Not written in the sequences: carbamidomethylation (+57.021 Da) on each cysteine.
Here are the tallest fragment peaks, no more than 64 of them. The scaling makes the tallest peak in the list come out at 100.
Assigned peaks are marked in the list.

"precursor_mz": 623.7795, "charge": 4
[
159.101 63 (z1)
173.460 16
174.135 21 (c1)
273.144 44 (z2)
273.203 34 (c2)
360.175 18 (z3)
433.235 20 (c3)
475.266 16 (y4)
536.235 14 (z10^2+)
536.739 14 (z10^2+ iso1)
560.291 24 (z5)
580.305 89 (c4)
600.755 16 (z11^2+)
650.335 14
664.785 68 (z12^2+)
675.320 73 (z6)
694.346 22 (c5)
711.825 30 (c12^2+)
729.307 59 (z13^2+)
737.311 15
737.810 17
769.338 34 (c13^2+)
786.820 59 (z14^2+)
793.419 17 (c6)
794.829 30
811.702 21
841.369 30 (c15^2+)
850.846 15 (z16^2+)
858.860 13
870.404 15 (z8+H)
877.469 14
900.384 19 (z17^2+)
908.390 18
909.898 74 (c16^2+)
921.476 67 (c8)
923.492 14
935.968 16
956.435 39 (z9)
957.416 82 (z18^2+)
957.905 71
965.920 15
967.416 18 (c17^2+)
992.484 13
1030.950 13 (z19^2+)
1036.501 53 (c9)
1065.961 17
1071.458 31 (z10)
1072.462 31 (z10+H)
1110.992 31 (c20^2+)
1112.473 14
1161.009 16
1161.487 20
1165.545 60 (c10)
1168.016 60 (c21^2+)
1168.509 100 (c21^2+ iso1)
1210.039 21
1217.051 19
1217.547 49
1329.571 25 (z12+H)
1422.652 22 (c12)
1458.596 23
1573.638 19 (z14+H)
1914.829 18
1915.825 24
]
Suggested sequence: RVCFNVAGDEQEDSGHDTVSNR
Estimated confidence: 99%
Modified residues: only the fixed ones
Explained intensity: 75%
Bond coverage: 18 of 21
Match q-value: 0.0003
Observed mass: 2491.089 Da
Residues whose order the peaks leave open: A7-G8, S14-G15, T18-V19

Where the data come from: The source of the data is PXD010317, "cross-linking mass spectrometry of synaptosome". This one is from Mus musculus. Conditions of this sample: run type: fraction series; strain: C57BL/6; material: cerebellum; extract: synaptosome fraction; treatment: DSSO cross-linking; fraction: SCX fraction 19. Proteins were digested with trypsin. MS instrument: LTQ Orbitrap Elite | fragmentation: ETD.